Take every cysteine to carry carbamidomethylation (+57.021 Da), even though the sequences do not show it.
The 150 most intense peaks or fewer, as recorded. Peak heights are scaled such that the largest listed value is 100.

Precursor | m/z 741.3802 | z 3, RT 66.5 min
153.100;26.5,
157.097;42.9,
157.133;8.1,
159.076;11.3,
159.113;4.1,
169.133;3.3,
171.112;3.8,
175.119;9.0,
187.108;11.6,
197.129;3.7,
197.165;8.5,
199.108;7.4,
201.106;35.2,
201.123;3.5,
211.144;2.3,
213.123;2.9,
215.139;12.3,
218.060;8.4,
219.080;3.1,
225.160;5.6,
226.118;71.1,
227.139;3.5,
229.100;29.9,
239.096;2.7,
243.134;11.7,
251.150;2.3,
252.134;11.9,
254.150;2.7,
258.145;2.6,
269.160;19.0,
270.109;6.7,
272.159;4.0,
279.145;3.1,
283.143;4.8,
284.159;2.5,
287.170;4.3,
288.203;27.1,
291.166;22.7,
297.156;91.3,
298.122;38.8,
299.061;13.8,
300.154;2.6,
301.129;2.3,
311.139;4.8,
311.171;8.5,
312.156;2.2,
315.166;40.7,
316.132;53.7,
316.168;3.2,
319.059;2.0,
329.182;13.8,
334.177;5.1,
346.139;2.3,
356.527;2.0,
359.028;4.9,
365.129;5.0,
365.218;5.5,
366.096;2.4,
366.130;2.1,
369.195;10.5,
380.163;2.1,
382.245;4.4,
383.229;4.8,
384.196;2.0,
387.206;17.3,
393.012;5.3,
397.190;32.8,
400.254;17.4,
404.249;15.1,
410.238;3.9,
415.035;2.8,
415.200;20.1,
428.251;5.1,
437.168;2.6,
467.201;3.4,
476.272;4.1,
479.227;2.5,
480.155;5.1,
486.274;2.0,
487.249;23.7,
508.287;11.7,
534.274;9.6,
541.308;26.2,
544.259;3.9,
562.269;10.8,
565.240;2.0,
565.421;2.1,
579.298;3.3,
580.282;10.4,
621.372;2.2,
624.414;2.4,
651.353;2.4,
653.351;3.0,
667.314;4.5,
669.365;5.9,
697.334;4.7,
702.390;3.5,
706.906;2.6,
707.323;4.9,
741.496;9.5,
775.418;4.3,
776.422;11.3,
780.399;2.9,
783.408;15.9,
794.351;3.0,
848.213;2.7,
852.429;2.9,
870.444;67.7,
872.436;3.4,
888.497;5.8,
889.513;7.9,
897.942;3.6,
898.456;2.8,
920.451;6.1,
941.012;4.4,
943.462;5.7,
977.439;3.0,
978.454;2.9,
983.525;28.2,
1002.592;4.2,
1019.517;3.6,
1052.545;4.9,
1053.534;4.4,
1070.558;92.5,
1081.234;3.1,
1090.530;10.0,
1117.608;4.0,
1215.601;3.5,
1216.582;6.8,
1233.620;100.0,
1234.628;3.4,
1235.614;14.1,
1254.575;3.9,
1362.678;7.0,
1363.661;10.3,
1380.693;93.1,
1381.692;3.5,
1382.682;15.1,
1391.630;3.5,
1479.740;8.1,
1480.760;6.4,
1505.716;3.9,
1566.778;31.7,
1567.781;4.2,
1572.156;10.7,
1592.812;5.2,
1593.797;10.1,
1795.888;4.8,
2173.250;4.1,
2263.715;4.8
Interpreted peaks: 291.166: y3 +GSK, 404.249: y4 +L, 541.308: y5 +H, 669.365: y6 +Q, 783.408: y7 +N, 870.444: y8 +S, 983.525: y9 +I, 1070.558: y10 +S, 1233.620: y11 +Y, 1380.693: y12 +F, 1479.740: y13 +V, 1566.778: y14 +S, 897.942: y16^2 +PM, 157.097: b2 +GV, 315.166: b4 +SA, 428.251: b5 +I, 651.353: y6-18, 852.429: y8-18, 1052.545: y10-18, 1053.534: y10-17, 1215.601: y11-18, 1216.582: y11-17, 1362.678: y12-18, 1363.661: y12-17, 226.118: b3-18, 297.156: b4-18, 410.238: b5-18, 287.170: a4, 400.254: a5, 159.076: SA internal, 159.113: VS-28 internal, 171.112: LG internal, 187.108: VS internal, 201.106: PM-28 internal, 201.123: SI internal, 211.144: IP internal, 219.080: MS internal, 229.100: PM internal, 251.150: HL internal, 254.150: SAI-18 internal, 258.145: VSA internal, 272.159: SAI internal, 283.143: FY-28 internal, 298.122: PMS-18 internal, 311.139: FY internal, 316.132: PMS internal, 316.168: SVF-18 internal, 334.177: SVF internal, 415.200: PMSV internal, 467.201: SNQH internal, 562.269: PMSVF internal, 1234.628: y11+i, 1381.692: y12+i, 1567.781: y14+i
Rank 1: GVSAIPMSVFYSISNQHLGSK
Confidence: 99%
Modifications: none; Chemical formula: C99H156N26O30S; Intensity explained: 63%; Bonds covered: 15 of 20; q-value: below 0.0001; Order not shown by the fragments: G1-V2, S3-A4, P6-M7, G19-K21

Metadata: Biological source: Schistosoma mansoni. Recorded for this sample: material: esophageal fragment; time: adult, 45 days after mouse infection. Digestion: trypsin.